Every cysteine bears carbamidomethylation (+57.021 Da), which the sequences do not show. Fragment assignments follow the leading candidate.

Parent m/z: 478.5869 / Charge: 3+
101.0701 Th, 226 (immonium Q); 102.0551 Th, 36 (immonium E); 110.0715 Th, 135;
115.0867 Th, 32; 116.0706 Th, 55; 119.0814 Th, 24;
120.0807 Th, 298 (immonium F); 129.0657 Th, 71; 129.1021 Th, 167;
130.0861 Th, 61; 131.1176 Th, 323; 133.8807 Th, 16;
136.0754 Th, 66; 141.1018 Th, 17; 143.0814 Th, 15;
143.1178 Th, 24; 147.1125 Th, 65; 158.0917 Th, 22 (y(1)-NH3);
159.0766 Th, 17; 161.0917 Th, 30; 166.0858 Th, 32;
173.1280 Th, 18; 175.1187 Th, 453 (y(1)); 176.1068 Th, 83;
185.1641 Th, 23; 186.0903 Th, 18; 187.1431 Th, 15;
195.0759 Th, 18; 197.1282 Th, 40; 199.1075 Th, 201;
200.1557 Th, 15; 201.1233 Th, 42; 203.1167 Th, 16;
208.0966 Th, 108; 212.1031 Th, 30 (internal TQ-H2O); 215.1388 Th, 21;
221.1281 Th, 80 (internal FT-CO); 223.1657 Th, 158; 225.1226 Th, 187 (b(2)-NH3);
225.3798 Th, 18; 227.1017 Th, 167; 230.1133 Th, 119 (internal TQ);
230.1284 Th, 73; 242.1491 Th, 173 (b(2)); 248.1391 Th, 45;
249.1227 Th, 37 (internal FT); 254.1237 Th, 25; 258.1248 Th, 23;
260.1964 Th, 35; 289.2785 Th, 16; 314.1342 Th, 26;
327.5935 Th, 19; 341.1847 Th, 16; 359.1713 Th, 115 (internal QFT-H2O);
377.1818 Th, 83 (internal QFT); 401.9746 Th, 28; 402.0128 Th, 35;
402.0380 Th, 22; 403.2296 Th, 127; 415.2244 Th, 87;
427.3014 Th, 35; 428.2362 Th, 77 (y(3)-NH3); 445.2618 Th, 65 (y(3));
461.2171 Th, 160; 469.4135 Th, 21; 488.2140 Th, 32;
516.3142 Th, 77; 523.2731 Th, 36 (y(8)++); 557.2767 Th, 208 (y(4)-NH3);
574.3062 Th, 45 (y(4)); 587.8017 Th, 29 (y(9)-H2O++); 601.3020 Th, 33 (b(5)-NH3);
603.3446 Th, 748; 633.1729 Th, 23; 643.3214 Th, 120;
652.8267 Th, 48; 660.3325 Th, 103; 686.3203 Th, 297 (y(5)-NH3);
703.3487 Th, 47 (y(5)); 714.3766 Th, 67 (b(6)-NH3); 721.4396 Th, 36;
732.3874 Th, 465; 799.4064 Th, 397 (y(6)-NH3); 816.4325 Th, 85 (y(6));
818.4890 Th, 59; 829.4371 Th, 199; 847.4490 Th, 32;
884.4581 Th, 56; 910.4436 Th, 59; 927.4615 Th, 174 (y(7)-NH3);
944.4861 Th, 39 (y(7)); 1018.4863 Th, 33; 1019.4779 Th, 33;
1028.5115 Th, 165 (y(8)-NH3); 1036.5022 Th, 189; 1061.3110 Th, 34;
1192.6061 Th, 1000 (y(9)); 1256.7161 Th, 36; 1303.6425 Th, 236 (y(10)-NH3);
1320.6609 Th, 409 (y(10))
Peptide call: IQFTQLEENRR, probability 99%
Modified residues: none
Theoretical neutral mass: 1432.7423 Da
Error: -2.4 ppm
Intensity explained: 50%
Cleavages seen: 9 of 10
Probable second peptide in the scan: GAPESILDR [z=2] - b(2) 129.07, y(3) 403.23, y(4) 516.31, y(5) 603.34, y(6) 732.39, y(7) 829.44

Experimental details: Organism(s): Schistosoma mansoni. The sample: material: esophageal fragment of adult worm; time: adult, 45 days after mouse infection. Proteolytic enzyme: trypsin. Instrument | Q Exactive HF.